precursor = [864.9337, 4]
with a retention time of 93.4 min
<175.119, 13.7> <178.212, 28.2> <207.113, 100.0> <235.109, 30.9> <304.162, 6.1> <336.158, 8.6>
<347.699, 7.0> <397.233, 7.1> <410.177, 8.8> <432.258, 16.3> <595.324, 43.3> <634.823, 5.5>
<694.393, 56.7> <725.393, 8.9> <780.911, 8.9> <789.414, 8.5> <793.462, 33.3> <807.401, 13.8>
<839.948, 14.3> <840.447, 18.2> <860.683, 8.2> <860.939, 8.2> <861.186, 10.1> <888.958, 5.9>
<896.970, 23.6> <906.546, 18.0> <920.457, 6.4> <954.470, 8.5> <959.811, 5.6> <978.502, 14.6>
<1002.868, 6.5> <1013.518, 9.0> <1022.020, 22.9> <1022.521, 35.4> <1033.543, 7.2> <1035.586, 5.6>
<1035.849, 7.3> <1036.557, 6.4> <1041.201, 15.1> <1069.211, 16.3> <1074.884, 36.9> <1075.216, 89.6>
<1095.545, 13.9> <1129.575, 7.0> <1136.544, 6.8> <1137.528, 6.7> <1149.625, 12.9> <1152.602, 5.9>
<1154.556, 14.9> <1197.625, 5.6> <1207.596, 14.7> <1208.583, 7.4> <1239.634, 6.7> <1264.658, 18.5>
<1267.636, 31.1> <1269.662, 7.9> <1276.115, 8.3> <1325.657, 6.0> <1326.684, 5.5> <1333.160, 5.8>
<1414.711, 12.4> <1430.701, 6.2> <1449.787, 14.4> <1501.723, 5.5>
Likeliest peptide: AYTDLSRPYSLFSYNTQGKDNELVVYKER
Confidence: 99%
Chemical formula: C155H234N40O50
Monoisotopic mass: 3455.6997 Da
From protein: Pentraxin family member (APCS, F7H1V9)
Protein positions: 58-86
Annotation: {"175.119": "y1", "207.113": "a2", "235.109": "b2", "304.162": "y2", "336.158": "b3", "347.699": "y5(2+)", "397.233": "y6(2+)", "432.258": "y3", "595.324": "y4", "694.393": "y5", "725.393": "y12(2+)", "780.911": "y13-NH3(2+)", "789.414": "y13(2+)", "793.462": "y6", "807.401": "b7", "839.948": "y14(2+)", "840.447": "y14(2+) iso1", "860.683": "prec-NH3(4+)", "860.939": "prec-NH3(4+) iso1", "861.186": "prec-NH3(4+) iso2", "896.970": "y15(2+)", "906.546": "y7", "978.502": "y16(2+)", "1002.868": "y25(3+)", "1013.518": "y17-NH3(2+)", "1022.020": "y17(2+)", "1022.521": "y17(2+) iso1", "1035.586": "y8", "1041.201": "y26(3+)", "1074.884": "y27(3+)", "1075.216": "y27(3+) iso1", "1095.545": "y18(2+)", "1136.544": "b10-H2O", "1137.528": "b10-NH3", "1149.625": "y9", "1154.556": "b10", "1264.658": "y10", "1267.636": "b11", "1276.115": "b22(2+)", "1325.657": "y22(2+)", "1414.711": "b12", "1449.787": "y12", "1501.723": "b13"}

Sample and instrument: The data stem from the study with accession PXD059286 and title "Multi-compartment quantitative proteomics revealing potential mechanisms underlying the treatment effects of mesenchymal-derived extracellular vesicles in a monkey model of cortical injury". The specimen is from Macaca mulatta. Conditions of this sample: material: depleted plasma; health: cortical injury of primary motor cortex; time: 14 days after injury (before second infusion). Protein digestion was performed with trypsin. Instrument and fragmentation method: Orbitrap Fusion Lumos, HCD.